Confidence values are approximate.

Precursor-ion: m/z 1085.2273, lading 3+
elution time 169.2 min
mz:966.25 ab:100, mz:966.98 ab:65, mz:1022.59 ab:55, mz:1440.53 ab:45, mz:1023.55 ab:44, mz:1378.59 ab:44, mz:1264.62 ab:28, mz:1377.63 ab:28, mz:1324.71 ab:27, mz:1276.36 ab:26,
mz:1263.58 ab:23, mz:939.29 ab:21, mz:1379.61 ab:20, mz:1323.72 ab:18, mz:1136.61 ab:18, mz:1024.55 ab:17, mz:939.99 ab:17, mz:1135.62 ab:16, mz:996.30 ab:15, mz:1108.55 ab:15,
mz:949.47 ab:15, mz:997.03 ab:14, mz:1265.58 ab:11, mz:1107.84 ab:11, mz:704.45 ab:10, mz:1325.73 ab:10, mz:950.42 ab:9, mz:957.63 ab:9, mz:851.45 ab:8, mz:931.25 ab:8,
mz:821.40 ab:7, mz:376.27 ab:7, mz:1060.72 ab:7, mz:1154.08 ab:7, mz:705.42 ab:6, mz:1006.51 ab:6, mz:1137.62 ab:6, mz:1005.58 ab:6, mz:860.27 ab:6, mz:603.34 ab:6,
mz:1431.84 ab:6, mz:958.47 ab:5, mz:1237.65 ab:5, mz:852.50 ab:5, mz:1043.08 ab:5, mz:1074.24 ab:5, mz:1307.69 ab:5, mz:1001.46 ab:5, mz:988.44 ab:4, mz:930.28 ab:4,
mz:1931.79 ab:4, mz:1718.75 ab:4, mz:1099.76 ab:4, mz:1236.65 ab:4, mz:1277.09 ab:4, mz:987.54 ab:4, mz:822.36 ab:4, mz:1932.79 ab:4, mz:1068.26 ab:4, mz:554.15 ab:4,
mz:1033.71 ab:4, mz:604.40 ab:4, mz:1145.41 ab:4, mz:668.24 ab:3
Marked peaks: y1 +K[TMT6plex] at 376.27 | y3 +NL at 603.34 | y4 +T at 704.45 | y5 +F at 851.45 | y7 +GN at 1022.59 | y8 +I at 1135.62 | y9 +T at 1236.65 | y10 +S at 1323.72 | y15^2 at 939.29 | y16^2 +N at 996.30 | b5 at 821.40 | b6 +Q at 949.47 | b8 +WQ at 1263.58 | b9 +N at 1377.63 | b14^2 at 966.25 | y7-NH3 at 1005.58 | b5+i at 822.36 | y5+i at 852.50 | b6+i at 950.42 | y7+i at 1023.55
Peptide: [TMT6plex]-TSFQQQWQNPNENVSTIGNFTNLK[TMT6plex] [99%]
Mods: a TMT 6/10/11-plex tag on the N-terminus and a TMT 6/10/11-plex tag on K24; Calculated monoisotopic mass: 3252.6569 Da; Bond coverage: 12 of 23; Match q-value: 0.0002; Source protein: Retroelement silencing factor 1 (RESF1, Q9HCM1); Location: 318-341; Measured neutral mass: 3252.660 Da; Order not fixed by the main ion series: T1-Q5, W7-Q8, P10-V14, G18-N19, N22-L23

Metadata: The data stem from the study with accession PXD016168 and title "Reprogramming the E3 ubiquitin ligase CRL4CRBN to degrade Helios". The sample under study is from Homo sapiens. Experimental condition: run type: fraction series; strain: Jurkat; material: cells; health: T-cell acute lymphoblastic leukemia cell line; time: 4 hours; tmt channels: vehicle (DMSO) x3, ALV1 1 µM, ALV2 1 µM; fraction: 4. enzyme=trypsin. MS instrument: Orbitrap Fusion Lumos | fragmentation: CID. Fragment tolerance: 0.5 m/z.